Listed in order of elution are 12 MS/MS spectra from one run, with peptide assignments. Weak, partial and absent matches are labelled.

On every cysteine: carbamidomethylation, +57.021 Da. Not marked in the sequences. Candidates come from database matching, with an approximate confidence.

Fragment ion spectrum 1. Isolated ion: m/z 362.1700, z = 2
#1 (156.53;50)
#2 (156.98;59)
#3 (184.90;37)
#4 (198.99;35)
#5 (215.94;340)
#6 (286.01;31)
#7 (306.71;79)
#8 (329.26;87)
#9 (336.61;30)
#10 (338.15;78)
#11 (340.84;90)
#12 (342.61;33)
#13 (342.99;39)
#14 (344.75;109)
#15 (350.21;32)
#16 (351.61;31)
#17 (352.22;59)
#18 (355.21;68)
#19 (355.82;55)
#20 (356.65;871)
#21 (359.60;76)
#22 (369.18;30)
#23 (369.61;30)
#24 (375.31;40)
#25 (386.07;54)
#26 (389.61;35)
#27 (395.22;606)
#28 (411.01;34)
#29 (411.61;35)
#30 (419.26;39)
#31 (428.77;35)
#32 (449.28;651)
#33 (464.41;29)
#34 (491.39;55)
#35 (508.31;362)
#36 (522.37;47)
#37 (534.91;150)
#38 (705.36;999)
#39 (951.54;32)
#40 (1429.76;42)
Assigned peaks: nothing assigned
Peptide matches: none found

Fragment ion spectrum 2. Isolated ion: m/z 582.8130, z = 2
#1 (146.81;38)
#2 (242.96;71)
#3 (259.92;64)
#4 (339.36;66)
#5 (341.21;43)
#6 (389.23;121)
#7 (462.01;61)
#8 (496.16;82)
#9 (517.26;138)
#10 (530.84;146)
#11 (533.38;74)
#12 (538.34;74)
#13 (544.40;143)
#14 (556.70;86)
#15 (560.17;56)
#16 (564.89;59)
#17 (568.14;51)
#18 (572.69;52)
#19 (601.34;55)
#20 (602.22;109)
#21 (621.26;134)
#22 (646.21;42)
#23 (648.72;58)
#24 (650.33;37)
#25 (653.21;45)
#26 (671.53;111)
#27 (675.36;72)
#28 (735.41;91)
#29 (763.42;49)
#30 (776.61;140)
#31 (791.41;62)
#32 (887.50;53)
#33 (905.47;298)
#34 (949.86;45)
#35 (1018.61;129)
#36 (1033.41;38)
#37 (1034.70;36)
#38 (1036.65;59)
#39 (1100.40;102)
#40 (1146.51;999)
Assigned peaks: y5 544.40; y6 +M 675.36; y7 +T 776.61; y8 +E 905.47; y9²⁺ +K 517.26; b3 +MKE 389.23; b5 +TM 621.26; b7 +GL 791.41; b9 +LN 1018.61; a6 650.33; a7 763.42
Peptide matches:
#1 MKETMGLLNK	99%
Formula: C49H89N13O15S2 | Share of listed intensity explained: 32% | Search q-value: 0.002

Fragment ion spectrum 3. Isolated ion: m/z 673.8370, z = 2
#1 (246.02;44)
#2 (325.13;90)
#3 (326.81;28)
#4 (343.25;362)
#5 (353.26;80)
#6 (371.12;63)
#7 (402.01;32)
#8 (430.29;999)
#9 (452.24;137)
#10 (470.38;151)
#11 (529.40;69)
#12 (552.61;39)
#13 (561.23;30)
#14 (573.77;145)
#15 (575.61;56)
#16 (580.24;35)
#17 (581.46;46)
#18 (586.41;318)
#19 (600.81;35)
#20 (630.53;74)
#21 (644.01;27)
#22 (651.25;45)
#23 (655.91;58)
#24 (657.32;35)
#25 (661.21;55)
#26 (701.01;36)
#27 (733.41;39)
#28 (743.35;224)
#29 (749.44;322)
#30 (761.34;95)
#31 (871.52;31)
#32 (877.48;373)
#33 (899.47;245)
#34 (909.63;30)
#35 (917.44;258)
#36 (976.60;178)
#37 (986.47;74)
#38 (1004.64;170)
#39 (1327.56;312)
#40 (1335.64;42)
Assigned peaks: y3 +PAR 343.25; y4 +W 529.40; y6 +GA 657.32; y8 +PY 917.44; b3 +ICR 430.29; b8 1004.64; y3-H2O 325.13; y8-H2O 899.47; b8-H2O 986.47; a8 976.60
Peptide matches:
#1 ICRPYGAWPAR	95%
Formula: C61H91N19O14S | Share of listed intensity explained: 45% | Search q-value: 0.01

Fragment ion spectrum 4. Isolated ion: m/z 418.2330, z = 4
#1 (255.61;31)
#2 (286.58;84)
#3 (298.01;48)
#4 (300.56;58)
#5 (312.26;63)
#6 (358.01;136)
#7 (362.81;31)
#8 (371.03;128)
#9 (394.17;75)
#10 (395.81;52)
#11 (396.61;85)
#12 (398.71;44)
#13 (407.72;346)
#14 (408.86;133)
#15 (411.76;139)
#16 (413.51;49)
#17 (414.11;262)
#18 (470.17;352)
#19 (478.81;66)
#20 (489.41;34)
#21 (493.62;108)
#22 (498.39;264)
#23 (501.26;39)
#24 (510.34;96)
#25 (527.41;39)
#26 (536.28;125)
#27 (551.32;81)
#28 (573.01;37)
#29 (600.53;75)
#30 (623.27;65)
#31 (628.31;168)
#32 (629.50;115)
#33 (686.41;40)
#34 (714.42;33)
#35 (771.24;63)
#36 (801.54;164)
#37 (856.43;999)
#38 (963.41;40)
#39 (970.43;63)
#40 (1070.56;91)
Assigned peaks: y4 501.26; b7-H2O²⁺ 413.51; y9²⁺ or b9²⁺ 536.28; b9 or y9 1070.56
Peptide matches:
#1 DGLWKDKNIVKPTR	50%

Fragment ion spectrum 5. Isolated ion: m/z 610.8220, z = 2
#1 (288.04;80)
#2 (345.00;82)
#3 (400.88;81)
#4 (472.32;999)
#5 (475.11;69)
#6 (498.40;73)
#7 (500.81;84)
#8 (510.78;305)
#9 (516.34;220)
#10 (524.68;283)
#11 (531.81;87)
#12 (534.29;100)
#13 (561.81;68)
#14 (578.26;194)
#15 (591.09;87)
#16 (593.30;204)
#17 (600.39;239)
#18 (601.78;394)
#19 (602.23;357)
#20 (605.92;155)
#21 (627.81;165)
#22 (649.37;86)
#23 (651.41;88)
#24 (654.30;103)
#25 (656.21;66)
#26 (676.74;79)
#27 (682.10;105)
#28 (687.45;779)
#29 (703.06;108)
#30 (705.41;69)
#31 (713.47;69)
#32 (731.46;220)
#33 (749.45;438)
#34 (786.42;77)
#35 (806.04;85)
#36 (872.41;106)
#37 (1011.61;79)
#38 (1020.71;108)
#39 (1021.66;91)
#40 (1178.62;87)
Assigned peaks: y4 472.32; y5 +Q 600.39; y6 +S 687.45; y7 +V 786.42; y9 +SF 1020.71; y9²⁺ 510.78; b5 534.29; b7 +SQ 749.45; b5-H2O 516.34; b7-H2O 731.46; parent-H2O²⁺ 601.78
Peptide matches:
#1 TVSFVSQPSIR	95%
Formula: C54H89N15O17 | Share of listed intensity explained: 54% | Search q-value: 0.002

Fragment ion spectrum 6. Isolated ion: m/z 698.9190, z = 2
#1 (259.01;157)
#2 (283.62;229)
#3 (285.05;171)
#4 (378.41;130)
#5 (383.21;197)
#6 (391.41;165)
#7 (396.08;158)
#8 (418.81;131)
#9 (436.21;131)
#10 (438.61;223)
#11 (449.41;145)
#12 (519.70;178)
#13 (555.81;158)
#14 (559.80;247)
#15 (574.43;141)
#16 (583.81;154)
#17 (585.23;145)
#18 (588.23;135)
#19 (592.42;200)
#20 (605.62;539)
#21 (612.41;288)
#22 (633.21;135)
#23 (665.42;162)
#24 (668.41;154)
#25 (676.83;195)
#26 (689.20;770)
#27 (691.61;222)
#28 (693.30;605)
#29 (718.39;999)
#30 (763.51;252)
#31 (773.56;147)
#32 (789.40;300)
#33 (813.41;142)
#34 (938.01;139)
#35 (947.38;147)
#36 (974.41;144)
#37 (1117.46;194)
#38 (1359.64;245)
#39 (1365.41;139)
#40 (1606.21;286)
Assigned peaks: nothing assigned
Peptide matches: unassigned

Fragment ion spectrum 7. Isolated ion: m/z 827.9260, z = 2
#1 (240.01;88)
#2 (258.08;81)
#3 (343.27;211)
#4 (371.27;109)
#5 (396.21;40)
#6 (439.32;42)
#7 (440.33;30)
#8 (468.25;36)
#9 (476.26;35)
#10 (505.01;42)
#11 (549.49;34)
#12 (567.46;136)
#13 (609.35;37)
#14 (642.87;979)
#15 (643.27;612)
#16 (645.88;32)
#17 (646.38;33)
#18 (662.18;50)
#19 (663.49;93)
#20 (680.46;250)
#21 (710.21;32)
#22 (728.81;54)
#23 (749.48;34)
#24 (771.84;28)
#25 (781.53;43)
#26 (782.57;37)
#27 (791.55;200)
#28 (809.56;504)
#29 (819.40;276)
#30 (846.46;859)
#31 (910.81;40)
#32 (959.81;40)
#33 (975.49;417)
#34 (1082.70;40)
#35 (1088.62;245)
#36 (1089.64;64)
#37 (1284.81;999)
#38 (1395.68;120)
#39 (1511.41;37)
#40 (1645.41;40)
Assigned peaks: y8 846.46; y9 +E 975.49; y10 +I 1088.62; b6 567.46; b7 +I 680.46; b8 +E 809.56; b8-H2O 791.55; a3 258.08; a8 781.53; y10 13C 1089.64
Peptide matches:
#1 ADVHGSIEAITDSLVK	75%

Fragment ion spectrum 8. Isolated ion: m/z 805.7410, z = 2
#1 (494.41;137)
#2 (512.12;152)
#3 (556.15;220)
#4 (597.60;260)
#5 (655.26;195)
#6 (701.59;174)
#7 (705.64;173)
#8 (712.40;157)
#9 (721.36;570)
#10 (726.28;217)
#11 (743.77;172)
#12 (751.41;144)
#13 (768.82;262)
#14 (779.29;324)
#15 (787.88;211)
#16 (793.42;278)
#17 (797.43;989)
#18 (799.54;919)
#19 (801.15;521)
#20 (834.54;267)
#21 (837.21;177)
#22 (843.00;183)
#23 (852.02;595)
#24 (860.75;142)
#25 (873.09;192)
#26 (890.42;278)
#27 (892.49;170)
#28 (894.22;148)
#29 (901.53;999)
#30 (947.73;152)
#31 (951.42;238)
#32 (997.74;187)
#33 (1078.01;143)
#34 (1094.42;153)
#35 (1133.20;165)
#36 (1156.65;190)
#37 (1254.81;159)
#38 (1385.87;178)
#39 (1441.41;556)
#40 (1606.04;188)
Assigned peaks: nothing assigned
Peptide matches: no reliable match

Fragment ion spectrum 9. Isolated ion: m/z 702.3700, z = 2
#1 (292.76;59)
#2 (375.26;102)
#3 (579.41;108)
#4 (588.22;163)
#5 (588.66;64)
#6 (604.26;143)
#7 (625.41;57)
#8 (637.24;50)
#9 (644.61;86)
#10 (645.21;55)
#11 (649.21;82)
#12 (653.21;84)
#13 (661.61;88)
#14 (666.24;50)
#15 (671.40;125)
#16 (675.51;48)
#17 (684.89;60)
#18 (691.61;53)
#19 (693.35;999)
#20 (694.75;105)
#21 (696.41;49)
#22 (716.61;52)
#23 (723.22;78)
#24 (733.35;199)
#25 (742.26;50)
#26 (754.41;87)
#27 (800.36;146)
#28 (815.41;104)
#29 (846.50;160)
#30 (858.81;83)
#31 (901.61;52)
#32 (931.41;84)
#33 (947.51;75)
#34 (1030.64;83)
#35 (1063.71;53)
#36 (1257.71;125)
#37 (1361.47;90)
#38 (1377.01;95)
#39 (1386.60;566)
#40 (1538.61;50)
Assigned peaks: y3 +DIK 375.26; y5 +TQ 604.26; y6 +E 733.35; y7 +L 846.50; y8 +T 947.51; y10²⁺ +LD 588.22; y11²⁺ +I 645.21; b6 671.40; b7 +E 800.36; b8 +T 901.61; b11 +QDI 1257.71; y10-H2O²⁺ 579.41; parent-H2O²⁺ 693.35
Peptide matches:
#1 DILDTLETQDIK	99%
Formula: C60H102N14O24 | Share of listed intensity explained: 50% | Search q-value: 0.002

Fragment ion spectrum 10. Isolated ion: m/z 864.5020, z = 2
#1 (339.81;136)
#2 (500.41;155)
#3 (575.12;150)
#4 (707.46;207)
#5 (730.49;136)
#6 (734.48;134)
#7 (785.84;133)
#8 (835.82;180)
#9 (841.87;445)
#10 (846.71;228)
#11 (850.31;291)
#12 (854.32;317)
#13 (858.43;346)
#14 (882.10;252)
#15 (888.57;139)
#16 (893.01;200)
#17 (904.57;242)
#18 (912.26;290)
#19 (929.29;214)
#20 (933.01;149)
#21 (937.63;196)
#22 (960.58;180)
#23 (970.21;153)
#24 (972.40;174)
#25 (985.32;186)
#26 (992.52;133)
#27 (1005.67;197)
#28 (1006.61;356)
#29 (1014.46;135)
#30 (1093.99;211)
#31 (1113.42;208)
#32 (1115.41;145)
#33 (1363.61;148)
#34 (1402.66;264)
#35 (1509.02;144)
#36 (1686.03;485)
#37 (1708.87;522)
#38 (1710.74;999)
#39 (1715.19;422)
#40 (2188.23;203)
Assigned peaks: y8 734.48; y10 +GI 904.57; y11 +T 1005.67; y16 1402.66
Peptide matches:
#1 ILVIGGGITGISAATDAAK	60%

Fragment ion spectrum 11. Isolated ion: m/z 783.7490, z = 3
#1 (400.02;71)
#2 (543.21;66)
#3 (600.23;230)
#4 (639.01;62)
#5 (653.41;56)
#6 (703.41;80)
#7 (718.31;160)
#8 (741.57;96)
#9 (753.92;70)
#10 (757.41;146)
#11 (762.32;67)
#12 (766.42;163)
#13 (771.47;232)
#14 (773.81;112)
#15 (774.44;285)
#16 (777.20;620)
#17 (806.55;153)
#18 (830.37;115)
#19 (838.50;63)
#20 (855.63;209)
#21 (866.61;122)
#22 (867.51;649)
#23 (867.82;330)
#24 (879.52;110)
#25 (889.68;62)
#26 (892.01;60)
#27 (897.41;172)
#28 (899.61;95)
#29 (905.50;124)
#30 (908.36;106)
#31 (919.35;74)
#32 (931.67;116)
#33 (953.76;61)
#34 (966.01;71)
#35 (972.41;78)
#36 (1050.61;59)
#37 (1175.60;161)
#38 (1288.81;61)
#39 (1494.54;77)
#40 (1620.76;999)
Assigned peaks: nothing assigned
Peptide matches: no confident match

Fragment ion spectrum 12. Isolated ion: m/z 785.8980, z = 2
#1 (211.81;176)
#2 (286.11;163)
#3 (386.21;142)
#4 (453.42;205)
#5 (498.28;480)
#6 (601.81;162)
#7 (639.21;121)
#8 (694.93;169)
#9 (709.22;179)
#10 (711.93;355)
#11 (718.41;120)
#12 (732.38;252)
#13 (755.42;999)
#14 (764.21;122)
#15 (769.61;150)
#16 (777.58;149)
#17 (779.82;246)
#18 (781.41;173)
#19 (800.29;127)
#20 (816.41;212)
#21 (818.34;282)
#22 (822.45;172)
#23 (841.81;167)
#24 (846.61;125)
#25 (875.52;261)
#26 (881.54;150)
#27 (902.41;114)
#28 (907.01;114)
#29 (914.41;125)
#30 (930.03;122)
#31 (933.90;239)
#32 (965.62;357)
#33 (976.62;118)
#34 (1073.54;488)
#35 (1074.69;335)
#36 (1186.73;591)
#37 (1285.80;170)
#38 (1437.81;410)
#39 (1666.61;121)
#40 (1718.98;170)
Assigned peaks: y6 875.52; y7 +T 976.62; y8 +P 1073.54; y9 +L 1186.73; y10 +V 1285.80; b3 +DGL 286.11; b5 +VL 498.28; y8 13C 1074.69
Peptide matches:
#1 DGLVLPTYEYCLK	95%
Formula: C72H111N15O22S | Share of listed intensity explained: 28% | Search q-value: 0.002

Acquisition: The analysed material came from Desulfonema magnum str. Montpellier. Conditions of this sample: material: cells; medium: 4-hydroxybenzoate; extract: whole-cell lysate, in-solution tryptic digest (shotgun). Protein cleavage by trypsin. Acquisition was done on Bruker Daltonics amaZon series. Fragments were measured at unit resolution, so match them within 0.5 m/z.